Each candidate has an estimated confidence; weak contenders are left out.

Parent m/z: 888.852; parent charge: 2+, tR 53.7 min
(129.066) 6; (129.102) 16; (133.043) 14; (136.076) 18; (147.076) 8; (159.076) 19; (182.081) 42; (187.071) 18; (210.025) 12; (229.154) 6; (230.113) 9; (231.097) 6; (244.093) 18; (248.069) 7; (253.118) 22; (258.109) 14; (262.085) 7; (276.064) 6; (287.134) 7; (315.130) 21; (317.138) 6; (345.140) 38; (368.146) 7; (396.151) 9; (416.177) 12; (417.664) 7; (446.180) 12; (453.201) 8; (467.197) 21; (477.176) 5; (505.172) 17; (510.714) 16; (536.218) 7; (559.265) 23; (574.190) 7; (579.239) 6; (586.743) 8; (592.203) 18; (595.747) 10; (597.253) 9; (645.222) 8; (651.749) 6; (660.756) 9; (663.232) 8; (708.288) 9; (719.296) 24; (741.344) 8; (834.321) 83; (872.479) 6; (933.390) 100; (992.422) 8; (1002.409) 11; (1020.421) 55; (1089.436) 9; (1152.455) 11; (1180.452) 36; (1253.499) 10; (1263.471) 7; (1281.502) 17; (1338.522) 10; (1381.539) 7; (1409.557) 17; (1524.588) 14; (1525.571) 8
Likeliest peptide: RC[+57.0215]ELC[+57.0215]DVSC[+57.0215]TGADAY
Probability: 0.99
Mods: carbamidomethylation on C2, carbamidomethylation on C5 and carbamidomethylation on C9 | Matched intensity: 76% | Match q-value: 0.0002
Ion assignments: 933.390 b7, 834.321 b6, 1020.421 b8, 182.081 y1, 345.140 internal TGAD, 1180.452 b9, 719.296 b5, 559.265 b4, 253.118 y2, 467.197 b7²⁺, 315.130 internal GADA, 159.076 internal TG, 187.071 internal AD, 136.076 Imm-Y, 244.093 internal GAD, 1281.502 b10, 1409.557 b12, 510.714 b8²⁺, 1524.588 b13, 258.109 internal ADA, 133.043 Imm-C(cam), 446.180 b3, 1002.409 b8-H2O, 1152.455 a9, 1253.499 a10, 1338.522 b11, 230.113 internal TGA, 597.253 y6, 660.756 b11-H2O²⁺, 992.422 a8, 248.069 internal SC[+57.0215], 262.085 internal C[+57.0215]T, 368.146 y3, 276.064 internal C[+57.0215]D, 317.138 b2, 129.066 internal GA, 579.239 y6-H2O

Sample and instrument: The sample is from Homo sapiens. Peptides were produced with chymotrypsin as the protease. Fragment spectra were generated by HCD and measured on Q Exactive Plus.